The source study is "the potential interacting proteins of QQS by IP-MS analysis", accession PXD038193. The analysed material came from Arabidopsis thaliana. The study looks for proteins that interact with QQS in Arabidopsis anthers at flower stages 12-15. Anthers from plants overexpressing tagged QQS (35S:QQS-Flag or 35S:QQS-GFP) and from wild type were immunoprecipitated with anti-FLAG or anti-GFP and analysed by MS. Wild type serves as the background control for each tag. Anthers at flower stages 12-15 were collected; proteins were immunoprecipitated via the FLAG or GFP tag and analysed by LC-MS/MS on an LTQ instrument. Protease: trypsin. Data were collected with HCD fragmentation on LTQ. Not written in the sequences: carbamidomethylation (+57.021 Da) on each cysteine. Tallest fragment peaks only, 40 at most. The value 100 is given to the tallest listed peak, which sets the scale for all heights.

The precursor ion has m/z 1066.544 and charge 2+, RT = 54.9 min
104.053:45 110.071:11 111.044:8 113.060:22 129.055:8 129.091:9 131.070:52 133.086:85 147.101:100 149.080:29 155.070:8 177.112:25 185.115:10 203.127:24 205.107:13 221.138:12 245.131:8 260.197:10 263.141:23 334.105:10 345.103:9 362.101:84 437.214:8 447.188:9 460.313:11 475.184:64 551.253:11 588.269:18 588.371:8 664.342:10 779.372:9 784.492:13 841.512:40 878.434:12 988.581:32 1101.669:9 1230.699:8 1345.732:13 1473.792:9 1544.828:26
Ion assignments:
| m/z | ion |
|---|---|
| 260.20 | y(2) +LK |
| 460.31 | y(4) +SI |
| 588.37 | y(5) +Q |
| 784.49 | y(7) +PV |
| 841.51 | y(8) +G |
| 988.58 | y(9) +F |
| 1101.67 | y(10) +I |
| 1230.70 | y(11) +E |
| 1345.73 | y(12) +D |
| 1473.79 | y(13) +Q |
| 1544.83 | y(14) +A |
| 362.10 | b(3) +DDM |
| 475.18 | b(4) +L |
| 588.27 | b(5) +I |
| 334.11 | a(3) |
| 447.19 | a(4) |
| 245.13 | int(ML) |
| 104.05 | imm M |
Match: DDMLIAQDEIFGPVQSILK [high, 90%]
Formula: C95H154N22O31S
Explained intensity: 46%
Backbone bonds with an ion: 13 of 18
Neutral mass: 2131.073 Da
Residues whose order the peaks leave open: D1-M3, P13-V14, S16-I17, L18-K19